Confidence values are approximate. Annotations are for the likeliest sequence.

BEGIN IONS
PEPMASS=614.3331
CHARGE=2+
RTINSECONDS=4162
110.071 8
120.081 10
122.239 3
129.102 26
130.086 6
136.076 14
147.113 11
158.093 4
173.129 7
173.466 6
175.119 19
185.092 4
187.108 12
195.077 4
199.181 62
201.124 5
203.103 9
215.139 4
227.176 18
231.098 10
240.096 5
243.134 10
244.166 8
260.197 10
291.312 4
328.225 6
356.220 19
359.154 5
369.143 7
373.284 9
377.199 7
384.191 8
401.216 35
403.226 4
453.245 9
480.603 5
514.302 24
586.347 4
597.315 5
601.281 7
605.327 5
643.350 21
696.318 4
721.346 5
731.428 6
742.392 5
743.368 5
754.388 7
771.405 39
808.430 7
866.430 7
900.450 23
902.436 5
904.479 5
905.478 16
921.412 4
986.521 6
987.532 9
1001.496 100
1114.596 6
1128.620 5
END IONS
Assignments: 175.119 [y1+ +R], 401.216 [y3+ +PE], 514.302 [y4+ +L], 643.350 [y5+ +E], 771.405 [y6+ +Q], 900.450 [y7+ +E], 1001.496 [y8+ +T], 1114.596 [y9+ +I], 227.176 [b2+ +LI], 328.225 [b3+ +T], 158.093 [y1-NH3+], 384.191 [y3-NH3+], 754.388 [y6-NH3+], 377.199 [y6-H2O++], 199.181 [a2+], 605.327 [parent-H2O++], 203.103 [int TE-CO], 215.139 [int IT], 231.098 [int TE], 243.134 [int EL]
Interpretation: LITEQELPER (0.99)
Modifications: none | Chemical formula: C53H90N14O19 | Monoisotopic mass: 1226.6507 Da | Precursor error: +0.8 ppm | Intensity explained: 58% | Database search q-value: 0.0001 | Protein: Dynamin-binding protein (DNMBP, Q6XZF7) | Protein's organism: Homo sapiens | Stretches of unproven order: P8-E9

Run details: The sample analysed here came from Homo sapiens. Proteins were cut into peptides with trypsin. Instrument used: Orbitrap Fusion.